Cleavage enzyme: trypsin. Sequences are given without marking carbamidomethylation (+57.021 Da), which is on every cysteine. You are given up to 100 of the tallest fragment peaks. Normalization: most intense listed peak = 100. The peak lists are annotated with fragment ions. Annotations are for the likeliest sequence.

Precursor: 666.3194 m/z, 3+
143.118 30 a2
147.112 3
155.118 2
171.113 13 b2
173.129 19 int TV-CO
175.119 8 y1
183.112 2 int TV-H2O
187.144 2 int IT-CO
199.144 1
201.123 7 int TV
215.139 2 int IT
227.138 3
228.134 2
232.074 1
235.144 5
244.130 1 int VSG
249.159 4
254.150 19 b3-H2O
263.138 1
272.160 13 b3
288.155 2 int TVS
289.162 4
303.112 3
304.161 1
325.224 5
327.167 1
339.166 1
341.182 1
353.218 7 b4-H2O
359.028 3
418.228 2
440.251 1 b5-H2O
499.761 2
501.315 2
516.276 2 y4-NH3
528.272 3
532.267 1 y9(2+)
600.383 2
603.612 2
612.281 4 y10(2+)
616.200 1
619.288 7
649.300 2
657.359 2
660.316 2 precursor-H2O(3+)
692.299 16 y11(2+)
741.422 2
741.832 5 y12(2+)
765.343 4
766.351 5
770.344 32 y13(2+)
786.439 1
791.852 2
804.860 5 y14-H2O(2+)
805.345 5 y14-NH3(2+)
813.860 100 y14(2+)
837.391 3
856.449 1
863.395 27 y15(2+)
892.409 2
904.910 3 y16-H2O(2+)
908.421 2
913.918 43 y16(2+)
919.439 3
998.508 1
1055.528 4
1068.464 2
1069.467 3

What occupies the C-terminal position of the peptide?
R = arginine.

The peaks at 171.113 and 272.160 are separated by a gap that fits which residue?
Measured gap 101.047 versus residue mass 101.048: a match to threonine (T).

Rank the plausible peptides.
1) GITVSGVCCTSNEVAMRR - 99%

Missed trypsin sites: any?
The peptide has 1, after R17.

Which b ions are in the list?
b2 and b3.

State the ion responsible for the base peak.
It is y14(2+) at m/z 813.860: the last 14 residues (SGVCCTSNEVAMRR), charge 2+.